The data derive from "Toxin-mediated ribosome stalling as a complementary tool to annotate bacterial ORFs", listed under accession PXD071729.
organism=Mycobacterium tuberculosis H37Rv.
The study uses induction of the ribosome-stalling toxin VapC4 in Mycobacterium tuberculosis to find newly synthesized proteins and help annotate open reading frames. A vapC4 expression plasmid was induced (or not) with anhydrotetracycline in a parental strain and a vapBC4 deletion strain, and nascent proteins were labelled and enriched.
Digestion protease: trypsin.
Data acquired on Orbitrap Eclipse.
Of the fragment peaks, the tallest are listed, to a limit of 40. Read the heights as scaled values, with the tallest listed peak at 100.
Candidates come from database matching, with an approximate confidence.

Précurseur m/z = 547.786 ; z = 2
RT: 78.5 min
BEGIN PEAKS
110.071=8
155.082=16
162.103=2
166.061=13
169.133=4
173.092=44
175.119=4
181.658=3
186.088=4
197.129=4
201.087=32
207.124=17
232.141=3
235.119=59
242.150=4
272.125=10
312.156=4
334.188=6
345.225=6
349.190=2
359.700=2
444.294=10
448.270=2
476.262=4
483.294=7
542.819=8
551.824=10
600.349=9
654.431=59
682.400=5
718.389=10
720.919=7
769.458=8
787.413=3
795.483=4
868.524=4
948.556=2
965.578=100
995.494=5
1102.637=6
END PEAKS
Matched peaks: y1 175.119 | y3 345.225 | y6 2+ 359.700 | y6 718.389 | y9 995.494
Suggested sequence: VGGYPFEGLR
Confidence in the match: good
Could also be: -
PTMs: none
Molecular formula: C51H75N13O14
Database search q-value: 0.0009
Source protein: Probable CoA-transferase Rv1866 (Rv1866, P95149)
Location: 384-393
Species: Mycobacterium tuberculosis
Observed mass: 1093.557 Da
Further peaks fit a co-eluting peptide: AEAAVPHPVDPIVLGR, charge 3, m/z 547.64; its peaks: b2 201.087 | y2 232.141 | b3 272.125 | y4 444.294 | y6 654.431 | y7 769.458 | y8 868.524 | y9 965.578 | y10 1102.637